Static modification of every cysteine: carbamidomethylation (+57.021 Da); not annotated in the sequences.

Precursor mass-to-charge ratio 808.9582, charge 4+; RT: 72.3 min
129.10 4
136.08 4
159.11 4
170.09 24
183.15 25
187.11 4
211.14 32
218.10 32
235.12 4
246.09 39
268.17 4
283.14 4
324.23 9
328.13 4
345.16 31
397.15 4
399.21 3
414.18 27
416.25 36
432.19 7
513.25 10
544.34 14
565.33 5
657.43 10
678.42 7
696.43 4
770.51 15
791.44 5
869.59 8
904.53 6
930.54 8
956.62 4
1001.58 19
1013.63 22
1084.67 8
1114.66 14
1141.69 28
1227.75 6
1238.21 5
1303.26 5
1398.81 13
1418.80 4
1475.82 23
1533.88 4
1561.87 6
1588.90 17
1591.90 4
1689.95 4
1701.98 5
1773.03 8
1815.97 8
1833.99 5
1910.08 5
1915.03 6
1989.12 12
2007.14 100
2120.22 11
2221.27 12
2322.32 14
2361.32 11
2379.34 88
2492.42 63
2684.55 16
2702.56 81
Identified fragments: y4 (416.25) | y5 (544.34) | y6 (657.43) | y7 (770.51) | y8 (869.59) | y10 (1013.63) | y11 (1084.67) | y12 (1141.69) | y14 (1418.80) | y15 (1475.82) | y16 (1588.90) | y17 (1701.98) | y18 (1773.03) | y19 (1910.08) | y20 (2007.14) | y21 (2120.22) | y22 (2221.27) | y23 (2322.32) | y24 (2379.34) | y25 (2492.42) | y26++ (1303.26) | y27 (2702.56) | b2 (246.09) | b3 (345.16) | b4 (432.19) | y1-H2O (129.10) | y20-H2O (1989.12) | y24-H2O (2361.32) | y25-NH3++ (1238.21) | y27-H2O (2684.55) | b3-NH3 (328.13) | b4-H2O (414.18) | b5-H2O (513.25) | a2 (218.10) | internal VS-CO (159.11) | internal PL-CO (183.15) | internal VS (187.11) | internal PL (211.14) | internal PH (235.12) | internal PLI (324.23) | immonium Y (136.08)
Top hit: NMVSVPLIGTTIPHAILGNYGAGSVLLKPATK
Estimated probability: 0.99
Mods: none | Error: -0.5 ppm | Matched intensity: 84% | Cleavages seen: 25 of 31 | Order not shown by the fragments: N1-M2, N19-Y20, G23-S24, P29-K32

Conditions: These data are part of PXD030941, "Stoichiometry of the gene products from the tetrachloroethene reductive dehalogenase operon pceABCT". Digestion protease: trypsin. For these measurements the instrument was Orbitrap Exploris 480.